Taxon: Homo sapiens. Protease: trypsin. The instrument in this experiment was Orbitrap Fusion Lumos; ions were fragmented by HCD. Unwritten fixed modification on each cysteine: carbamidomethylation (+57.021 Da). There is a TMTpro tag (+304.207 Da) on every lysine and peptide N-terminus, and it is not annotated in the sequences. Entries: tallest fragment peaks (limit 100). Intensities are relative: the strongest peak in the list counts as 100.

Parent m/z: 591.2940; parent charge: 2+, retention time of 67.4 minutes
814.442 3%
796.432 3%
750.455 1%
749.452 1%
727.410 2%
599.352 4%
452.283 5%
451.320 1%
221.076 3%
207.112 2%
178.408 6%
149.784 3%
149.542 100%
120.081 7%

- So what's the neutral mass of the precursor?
  A neutral mass of 1180.573 Da follows from (m/z − 1.00728) × 2.

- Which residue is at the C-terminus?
  Aspartate, i.e. D.

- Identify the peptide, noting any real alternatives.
  FFQSFSD, very strong

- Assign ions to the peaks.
  120.081 immonium F, 452.283 b1+, 599.352 b2+, 796.432 b4-H2O+, 221.076 y2+, 814.442 b4+, 727.410 b3+

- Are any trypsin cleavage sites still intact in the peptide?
  Missed cleavages: none.